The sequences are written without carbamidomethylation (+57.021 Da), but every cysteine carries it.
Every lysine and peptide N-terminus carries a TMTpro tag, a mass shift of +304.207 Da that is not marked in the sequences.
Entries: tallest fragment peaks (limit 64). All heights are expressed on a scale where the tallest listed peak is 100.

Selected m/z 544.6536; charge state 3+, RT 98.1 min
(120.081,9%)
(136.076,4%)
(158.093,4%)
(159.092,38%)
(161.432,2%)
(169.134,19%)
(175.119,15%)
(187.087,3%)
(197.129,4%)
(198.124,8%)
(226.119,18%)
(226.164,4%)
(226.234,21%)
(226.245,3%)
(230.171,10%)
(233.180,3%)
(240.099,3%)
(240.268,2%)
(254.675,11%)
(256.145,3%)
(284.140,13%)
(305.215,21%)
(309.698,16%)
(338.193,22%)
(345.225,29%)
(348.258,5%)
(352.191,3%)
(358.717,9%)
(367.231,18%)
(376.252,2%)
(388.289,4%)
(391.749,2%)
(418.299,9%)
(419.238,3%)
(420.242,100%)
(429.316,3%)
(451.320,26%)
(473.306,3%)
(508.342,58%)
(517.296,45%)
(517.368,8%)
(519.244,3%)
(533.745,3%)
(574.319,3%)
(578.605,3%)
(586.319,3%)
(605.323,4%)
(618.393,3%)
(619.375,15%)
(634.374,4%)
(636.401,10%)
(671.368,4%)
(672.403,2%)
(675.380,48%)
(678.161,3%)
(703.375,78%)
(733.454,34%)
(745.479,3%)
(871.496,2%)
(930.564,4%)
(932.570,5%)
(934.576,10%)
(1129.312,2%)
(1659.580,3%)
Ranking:
#1 DPWPVPQGK (0.99)
Mods: only the fixed ones; Molecular formula: C64[13C]14H120N14[15N]4O19; Theoretical neutral mass: 1630.9328 Da; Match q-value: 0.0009; From protein: Protein transport protein SEC23 (Sec23a, F7F6X6); Precursor neutral mass: 1630.939 Da; Stretches of unproven order: P4-V5
Fragment annotation:
mz,ion
451.32,y1
226.16,y1^2
508.34,y2
254.68,y2^2
636.40,y3
733.45,y4
367.23,y4^2
420.24,b1
517.30,b2
703.38,b3
618.39,y3-H2O
619.38,y3-NH3
358.72,y4-NH3^2
675.38,a3
169.13,int. PV-CO
197.13,int. PV
198.12,int. PQ-CO
226.12,int. PQ
256.15,int. PW-CO
284.14,int. PW
159.09,imm(W)
305.22,intact tag

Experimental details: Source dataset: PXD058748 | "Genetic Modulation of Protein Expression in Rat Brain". Sample source (organism): Rattus norvegicus. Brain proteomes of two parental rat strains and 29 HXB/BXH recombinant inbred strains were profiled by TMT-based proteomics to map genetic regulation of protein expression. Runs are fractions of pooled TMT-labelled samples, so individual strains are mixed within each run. Experimental condition: material: whole brain. Cleaved with trypsin. Fragmentation was carried out by HCD, with Orbitrap Fusion as the instrument.